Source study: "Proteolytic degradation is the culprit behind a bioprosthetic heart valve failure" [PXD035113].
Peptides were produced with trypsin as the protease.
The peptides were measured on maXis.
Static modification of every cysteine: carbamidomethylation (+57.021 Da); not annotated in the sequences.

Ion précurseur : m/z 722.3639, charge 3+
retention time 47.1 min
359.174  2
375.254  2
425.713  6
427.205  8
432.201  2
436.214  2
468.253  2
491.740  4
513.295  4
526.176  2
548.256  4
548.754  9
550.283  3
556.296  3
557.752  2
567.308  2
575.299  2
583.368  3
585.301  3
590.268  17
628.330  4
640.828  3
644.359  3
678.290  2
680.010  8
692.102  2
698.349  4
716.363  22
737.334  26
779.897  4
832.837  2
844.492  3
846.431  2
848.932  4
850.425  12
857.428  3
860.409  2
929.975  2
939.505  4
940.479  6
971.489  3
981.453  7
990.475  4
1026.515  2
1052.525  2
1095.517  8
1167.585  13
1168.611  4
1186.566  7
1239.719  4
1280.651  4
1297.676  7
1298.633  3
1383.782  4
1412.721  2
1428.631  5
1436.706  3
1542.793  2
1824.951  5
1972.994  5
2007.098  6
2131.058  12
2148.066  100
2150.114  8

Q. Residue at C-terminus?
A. Arginine, symbol R.

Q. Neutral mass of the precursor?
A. 2164.070 Da, the result of (m/z minus 1.00728) times 3.

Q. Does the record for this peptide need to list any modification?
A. No, there is none to report.

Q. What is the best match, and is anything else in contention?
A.
#1 QPDLFKDIINMLFYHDR (99%)

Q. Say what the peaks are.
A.
427.205: y3
590.268: y4
737.334: y5
850.425: y6
425.713: y6^2+
981.453: y7
1095.517: y8
548.256: y8^2+
1436.706: y11
1824.951: y14
436.214: b4-18
939.505: b8-18
940.479: b8-17
1167.585: b10-17
1297.676: b11-18
1298.633: b11-17
779.897: b13-17^2+
929.975: b15-17^2+
1972.994: b16-18
716.363: p-18^3+
359.174: internal INM

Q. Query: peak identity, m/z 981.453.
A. The peak at m/z 981.453 is assigned to y7, which represents the last 7 residues (MLFYHDR), charge 1+.

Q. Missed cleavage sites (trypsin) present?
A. The enzyme failed to cut after K6, giving a count of 1.

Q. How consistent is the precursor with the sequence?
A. With a calculated m/z of 722.3665, the error comes to -3.5 ppm.